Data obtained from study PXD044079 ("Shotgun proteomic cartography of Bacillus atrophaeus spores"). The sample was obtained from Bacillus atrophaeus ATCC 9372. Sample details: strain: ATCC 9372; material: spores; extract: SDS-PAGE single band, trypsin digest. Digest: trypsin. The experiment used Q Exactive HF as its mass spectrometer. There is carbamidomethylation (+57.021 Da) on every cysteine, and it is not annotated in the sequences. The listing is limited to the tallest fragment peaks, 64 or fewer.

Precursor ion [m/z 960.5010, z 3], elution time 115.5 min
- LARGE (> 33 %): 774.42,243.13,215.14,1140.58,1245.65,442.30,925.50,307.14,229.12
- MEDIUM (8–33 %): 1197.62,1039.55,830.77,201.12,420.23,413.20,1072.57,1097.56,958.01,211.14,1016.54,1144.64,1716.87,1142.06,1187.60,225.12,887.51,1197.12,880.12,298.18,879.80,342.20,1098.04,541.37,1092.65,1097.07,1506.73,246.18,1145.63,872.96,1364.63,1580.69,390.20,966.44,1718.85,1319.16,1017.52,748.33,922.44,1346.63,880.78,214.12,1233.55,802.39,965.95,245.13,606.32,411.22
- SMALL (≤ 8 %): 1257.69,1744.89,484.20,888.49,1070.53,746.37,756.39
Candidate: ELFPLSDYGLTEQEIKEIPASVICK (prob. 0.99)
Modifications: only the fixed ones | Monoisotopic mass: 2878.4674 Da | Matched intensity: 62% | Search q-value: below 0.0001 | Source protein: 2-oxoglutarate dehydrogenase E1 component (sucA, A0ABM5LXN8) | Residues: 106-130 | Residues the ladder does not order: E1-L2, G9-L10, T11-I15, P19-A20, S21-V22, C24-K25
Peak identities: 307.14 -> y(2) | 420.23 -> y(3) | 606.32 -> y(5) | 774.42 -> y(7) | 887.51 -> y(8) | 1016.54 -> y(9) | 1144.64 -> y(10) | 1744.89 -> y(15) | 872.96 -> y(15)(2+) | 958.01 -> y(17)(2+) | 1039.55 -> y(18)(2+) | 1097.07 -> y(19)(2+) | 1140.58 -> y(20)(2+) | 1197.12 -> y(21)(2+) | 1245.65 -> y(22)(2+) | 830.77 -> y(22)(3+) | 1319.16 -> y(23)(2+) | 243.13 -> b(2) | 390.20 -> b(3) | 802.39 -> b(7) | 225.12 -> b(2)-18 | 1718.85 -> b(15)-17 | 215.14 -> a(2) | 201.12 -> int(LS) | 211.14 -> int(PL) | 245.13 -> int(FP) | 298.18 -> int(PLS) | 413.20 -> int(PLSD) | 1197.62 -> y(21)(2+) M+1